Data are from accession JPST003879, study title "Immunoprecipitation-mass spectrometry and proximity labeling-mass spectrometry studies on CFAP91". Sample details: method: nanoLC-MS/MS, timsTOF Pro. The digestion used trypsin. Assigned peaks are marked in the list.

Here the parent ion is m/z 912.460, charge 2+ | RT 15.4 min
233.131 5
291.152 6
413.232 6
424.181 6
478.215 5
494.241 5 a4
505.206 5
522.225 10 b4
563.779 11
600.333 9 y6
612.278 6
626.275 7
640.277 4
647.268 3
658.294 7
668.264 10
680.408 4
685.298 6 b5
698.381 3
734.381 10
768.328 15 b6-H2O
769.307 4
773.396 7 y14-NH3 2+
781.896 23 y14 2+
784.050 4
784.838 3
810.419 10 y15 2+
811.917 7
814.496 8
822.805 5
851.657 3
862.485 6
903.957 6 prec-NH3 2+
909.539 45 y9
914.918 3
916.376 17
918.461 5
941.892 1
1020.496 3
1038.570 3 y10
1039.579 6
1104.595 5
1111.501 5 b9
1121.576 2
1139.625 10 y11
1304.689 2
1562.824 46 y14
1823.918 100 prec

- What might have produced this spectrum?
  1. (cam)-FGPYYTEPVIAGLDPK, probable